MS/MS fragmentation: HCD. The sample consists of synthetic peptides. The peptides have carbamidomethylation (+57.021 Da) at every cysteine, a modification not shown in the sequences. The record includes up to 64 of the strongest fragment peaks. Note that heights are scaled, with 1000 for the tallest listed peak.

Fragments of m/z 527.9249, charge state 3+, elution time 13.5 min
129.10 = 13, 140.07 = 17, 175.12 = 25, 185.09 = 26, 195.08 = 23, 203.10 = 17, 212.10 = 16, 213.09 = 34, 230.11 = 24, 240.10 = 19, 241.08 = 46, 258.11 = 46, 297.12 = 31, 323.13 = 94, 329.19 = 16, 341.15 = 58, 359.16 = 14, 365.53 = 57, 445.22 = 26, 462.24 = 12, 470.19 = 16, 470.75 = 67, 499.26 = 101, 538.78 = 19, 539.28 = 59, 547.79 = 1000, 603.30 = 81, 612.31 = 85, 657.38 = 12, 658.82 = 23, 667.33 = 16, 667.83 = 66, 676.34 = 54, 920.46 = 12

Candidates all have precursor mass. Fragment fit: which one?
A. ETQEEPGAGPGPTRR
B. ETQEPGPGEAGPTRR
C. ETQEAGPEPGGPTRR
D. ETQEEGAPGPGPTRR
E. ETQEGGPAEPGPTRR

It's B: ETQEPGPGEAGPTRR. Matching b and y ions: 5 for A, 9 for B, 5 for C, 5 for D and 5 for E.

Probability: 99%
Fragment assignments:
| m/z | ion |
|---|---|
| 547.79 | y11++ |
| 499.26 | y10++ |
| 612.31 | y12++ |
| 603.30 | y12-H2O++ |
| 470.75 | y9++ |
| 667.83 | y13-NH3++ |
| 539.28 | y11-NH3++ |
| 341.15 | b3-H2O |
| 676.34 | y13++ |
| 258.11 | int(QE) |
| 213.09 | b2-H2O |
| 175.12 | y1 |
| 230.11 | int(TQ) |
| 538.78 | y11-H2O++ |
| 240.10 | int(QE-H2O) |
| 203.10 | a2 |
| 212.10 | int(GPG) |
| 329.19 | y6++ |
| 470.19 | b4-H2O |
| 667.33 | y13-H2O++ |
| 359.16 | b3 |
| 657.38 | y6 |
| 462.24 | y9-NH3++ |